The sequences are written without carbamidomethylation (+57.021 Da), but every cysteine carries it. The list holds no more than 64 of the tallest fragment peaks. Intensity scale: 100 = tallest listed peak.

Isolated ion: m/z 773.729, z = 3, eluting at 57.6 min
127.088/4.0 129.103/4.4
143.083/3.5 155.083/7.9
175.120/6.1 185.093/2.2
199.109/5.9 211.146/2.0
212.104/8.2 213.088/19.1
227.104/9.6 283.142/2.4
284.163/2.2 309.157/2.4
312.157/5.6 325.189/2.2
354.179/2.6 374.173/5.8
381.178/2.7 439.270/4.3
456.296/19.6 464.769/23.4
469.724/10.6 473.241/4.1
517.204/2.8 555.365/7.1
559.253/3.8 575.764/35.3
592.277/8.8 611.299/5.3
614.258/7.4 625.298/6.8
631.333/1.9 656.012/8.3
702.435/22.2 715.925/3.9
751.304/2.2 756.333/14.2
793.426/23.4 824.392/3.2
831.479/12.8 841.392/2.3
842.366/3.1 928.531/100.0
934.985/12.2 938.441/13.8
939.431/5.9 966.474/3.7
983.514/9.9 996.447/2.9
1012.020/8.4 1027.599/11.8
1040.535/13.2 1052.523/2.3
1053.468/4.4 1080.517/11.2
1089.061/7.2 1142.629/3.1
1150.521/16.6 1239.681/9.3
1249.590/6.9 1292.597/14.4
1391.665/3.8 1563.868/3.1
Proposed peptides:
1. AAPGGPPADPLNPDVPEFVPLAR + a sodium ion in place of a proton (+21.982 Da) (site open) (0.90)
Protein match: La-related protein 1-like (LOC113508673, A0A7E5X2W4) | Species: Trichoplusia ni
Interpreted peaks:
127.088 internal PG-28
143.083 b(2)
155.083 internal PG
175.120 y(1)
185.093 internal PD-28
199.109 internal PE-28
211.146 internal PL
212.104 internal NP
213.088 internal PD
227.104 internal PE
283.142 internal APGG
309.157 internal PGGP
312.157 internal PDV
325.189 internal PLN
354.179 b(5)
374.173 internal PEF
439.270 y(4)-17
456.296 y(4)
464.769 y(8)(2+)
473.241 internal VPEF
555.365 y(5)
702.435 y(6)
756.333 b(9)
831.479 y(7)
928.531 y(8)
934.985 y(17)(2+)
966.474 b(11)
983.514 y(18)(2+)
1012.020 y(19)(2+)
1027.599 y(9)
1040.535 y(20)(2+)
1052.523 a(12)
1080.517 b(12)
1089.061 y(21)(2+)
1142.629 y(10)
1239.681 y(11)
1292.597 b(14)
1391.665 b(15)
1563.868 y(14)

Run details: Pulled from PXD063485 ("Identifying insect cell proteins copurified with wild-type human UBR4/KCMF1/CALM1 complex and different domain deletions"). Species: Trichoplusia ni. Recorded for this sample: strain: High Five cells; material: purified recombinant human UBR4/KCMF1/CALM1 complex with copurified insect proteins; extract: HisTrap affinity and size-exclusion purification. The enzyme used for digestion was trypsin. Mass spectrometer: Orbitrap Exploris 480. Fragmentation method: HCD.